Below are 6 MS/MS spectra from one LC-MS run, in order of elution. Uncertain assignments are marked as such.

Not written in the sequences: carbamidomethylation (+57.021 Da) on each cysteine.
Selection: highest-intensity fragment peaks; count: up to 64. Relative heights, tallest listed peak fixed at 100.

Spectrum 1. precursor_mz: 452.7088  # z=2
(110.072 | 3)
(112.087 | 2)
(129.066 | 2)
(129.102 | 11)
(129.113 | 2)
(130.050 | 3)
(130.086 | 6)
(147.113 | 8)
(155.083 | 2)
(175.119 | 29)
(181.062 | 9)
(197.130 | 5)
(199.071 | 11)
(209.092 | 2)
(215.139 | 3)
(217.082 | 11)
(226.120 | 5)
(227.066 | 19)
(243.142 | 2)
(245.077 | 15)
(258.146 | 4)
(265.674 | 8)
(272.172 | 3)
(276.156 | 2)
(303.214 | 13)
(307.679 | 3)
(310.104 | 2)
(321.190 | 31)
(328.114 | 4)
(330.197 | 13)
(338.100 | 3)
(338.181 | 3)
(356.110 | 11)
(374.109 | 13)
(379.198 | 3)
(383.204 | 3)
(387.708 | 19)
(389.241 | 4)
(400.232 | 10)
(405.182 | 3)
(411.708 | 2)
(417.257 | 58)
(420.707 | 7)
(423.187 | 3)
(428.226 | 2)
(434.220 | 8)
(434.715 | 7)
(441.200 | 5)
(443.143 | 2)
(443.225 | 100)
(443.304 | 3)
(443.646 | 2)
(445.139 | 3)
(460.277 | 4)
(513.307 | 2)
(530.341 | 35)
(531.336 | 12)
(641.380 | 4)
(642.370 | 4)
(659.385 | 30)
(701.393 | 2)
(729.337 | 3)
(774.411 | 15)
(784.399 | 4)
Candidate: not identified

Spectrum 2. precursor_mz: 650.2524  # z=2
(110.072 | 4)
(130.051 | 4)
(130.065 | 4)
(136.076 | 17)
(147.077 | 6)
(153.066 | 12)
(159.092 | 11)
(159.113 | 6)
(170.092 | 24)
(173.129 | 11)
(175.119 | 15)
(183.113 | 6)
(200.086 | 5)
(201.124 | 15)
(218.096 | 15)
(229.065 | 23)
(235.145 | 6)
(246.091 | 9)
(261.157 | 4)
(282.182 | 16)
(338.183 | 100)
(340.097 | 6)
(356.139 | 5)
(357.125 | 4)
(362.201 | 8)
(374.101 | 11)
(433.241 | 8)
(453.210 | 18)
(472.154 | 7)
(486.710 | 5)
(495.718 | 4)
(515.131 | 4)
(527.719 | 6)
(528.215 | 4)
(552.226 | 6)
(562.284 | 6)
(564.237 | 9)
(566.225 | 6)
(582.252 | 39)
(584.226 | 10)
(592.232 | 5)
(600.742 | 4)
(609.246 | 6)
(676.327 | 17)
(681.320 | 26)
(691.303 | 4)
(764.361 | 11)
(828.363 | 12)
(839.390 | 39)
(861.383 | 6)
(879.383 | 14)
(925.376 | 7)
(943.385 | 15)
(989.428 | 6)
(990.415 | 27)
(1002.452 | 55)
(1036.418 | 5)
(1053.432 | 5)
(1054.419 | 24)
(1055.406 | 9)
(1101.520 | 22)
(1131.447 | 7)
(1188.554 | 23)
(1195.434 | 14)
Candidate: not identified

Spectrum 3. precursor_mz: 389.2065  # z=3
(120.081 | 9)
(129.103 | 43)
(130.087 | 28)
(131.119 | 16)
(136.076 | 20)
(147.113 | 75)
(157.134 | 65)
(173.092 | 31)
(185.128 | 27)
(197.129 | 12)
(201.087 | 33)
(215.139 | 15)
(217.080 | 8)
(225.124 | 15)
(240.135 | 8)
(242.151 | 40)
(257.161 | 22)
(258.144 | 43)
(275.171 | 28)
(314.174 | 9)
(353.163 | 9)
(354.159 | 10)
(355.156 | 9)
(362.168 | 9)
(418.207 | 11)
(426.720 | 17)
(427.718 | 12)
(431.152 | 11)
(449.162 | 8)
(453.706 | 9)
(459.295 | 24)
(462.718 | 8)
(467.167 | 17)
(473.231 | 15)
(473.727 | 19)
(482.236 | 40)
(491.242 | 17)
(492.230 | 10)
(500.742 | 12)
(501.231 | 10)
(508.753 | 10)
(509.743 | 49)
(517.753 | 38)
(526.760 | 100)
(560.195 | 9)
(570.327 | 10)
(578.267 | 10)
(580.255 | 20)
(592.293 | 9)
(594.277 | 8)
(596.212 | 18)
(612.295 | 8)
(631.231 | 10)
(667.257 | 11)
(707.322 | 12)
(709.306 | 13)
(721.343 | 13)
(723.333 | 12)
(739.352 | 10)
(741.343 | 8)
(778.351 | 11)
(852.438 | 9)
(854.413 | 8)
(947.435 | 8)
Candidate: LAELEEALQK plus a sodium ion in place of a proton (+21.982 Da), site not determined (90%)
Ion assignments: 129.10 (y1-18), 130.09 (y1-17), 147.11 (y1), 157.13 (a2), 173.09 (AE-28 internal), 185.13 (b2), 201.09 (AE internal), 242.15 (LQ internal), 257.16 (y2-18), 258.14 (y2-17), 275.17 (y2), 314.17 (b3), 418.21 (y7-17^2), 426.72 (y7^2), 459.30 (y4), 482.24 (y8-18^2), 491.24 (y8^2), 517.75 (y9-18^2), 526.76 (y9^2), 570.33 (y5-18), 707.32 (b6), 721.34 (y6-18), 739.35 (y6), 778.35 (b7), 852.44 (y7)

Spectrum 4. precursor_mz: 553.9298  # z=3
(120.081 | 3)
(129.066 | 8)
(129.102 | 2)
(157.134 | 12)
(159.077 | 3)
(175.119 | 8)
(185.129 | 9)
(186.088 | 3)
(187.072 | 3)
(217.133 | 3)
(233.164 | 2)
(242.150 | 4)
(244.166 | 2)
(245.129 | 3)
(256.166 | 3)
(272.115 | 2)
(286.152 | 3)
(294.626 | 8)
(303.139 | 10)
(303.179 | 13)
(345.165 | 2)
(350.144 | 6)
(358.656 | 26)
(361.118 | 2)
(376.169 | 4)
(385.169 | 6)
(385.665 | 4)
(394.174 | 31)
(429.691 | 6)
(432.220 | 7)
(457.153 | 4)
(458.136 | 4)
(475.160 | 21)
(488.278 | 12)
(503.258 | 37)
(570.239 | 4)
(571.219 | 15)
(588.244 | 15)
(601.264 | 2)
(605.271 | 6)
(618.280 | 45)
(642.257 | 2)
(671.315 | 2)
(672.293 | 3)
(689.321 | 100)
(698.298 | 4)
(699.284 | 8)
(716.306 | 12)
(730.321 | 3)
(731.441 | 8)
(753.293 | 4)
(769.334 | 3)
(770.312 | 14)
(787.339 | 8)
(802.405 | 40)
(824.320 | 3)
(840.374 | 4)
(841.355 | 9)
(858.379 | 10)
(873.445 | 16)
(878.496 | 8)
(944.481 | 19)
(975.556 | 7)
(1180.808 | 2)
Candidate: QCAN[Deamidated]LQAAIADAEQR (75%)
Ion assignments: 157.13 (AI-28 internal), 159.08 (AN[Deamidated]-28 internal), 175.12 (y1), 185.13 (AI internal), 187.07 (AN[Deamidated] internal), 242.15 (LQ internal), 256.17 (AAI internal), 286.15 (y2-17), 303.18 (y2), 345.17 (y6^2), 432.22 (y3), 457.15 (b4-18), 458.14 (b4-17), 475.16 (b4), 503.26 (y4), 570.24 (b5-18), 571.22 (b5-17), 588.24 (b5), 601.26 (y5-17), 618.28 (y5), 671.32 (y6-18), 672.29 (y6-17), 689.32 (y6), 698.30 (b6-18), 699.28 (b6-17), 716.31 (b6), 769.33 (b7-18), 770.31 (b7-17), 787.34 (b7), 802.41 (y7), 840.37 (b8-18), 841.36 (b8-17), 858.38 (b8), 873.45 (y8), 944.48 (y9)

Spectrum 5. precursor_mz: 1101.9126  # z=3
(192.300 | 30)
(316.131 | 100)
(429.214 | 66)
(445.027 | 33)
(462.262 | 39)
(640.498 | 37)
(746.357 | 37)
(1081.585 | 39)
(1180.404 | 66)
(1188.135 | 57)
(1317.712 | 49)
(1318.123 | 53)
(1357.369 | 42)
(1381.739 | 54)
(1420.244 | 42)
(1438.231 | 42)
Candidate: WELLQQMNVGTRPIN[Deamidated]LEPIFQGYIDSLK (35%) / WELLQQMNVGTRPINLEPIFQ[Deamidated]GYIDSLK (15%)
The site of the modification is ambiguous.
Ion assignments for the first candidate: 316.13 (b2), 429.21 (b3), 462.26 (y4), 1081.59 (y19^2), 1188.14 (y21^2), 1317.71 (y23^2), 1381.74 (y24^2), 1438.23 (y25^2)

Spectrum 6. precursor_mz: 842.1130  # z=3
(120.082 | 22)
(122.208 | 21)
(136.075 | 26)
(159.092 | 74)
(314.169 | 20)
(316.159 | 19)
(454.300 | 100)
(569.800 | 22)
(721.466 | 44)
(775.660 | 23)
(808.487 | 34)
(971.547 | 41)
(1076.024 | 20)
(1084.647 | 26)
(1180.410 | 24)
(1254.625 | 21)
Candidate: VDVLNQVDWNAWLYSPGLPPIK (90%)
Chemical formula: C120H178N28O32 | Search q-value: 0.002
Ion assignments: 136.08 (imm Y), 159.09 (imm W), 314.17 (b3), 454.30 (y4), 721.47 (y7), 808.49 (y8), 971.55 (y9), 1084.65 (y10), 1254.63 (b11)

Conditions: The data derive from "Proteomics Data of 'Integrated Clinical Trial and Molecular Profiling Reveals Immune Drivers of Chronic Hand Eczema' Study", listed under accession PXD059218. Species of origin: Homo sapiens. Experimental condition: material: skin. The digestion used trypsin. For these measurements the instrument was Orbitrap Exploris 480 and fragmentation was done by HCD.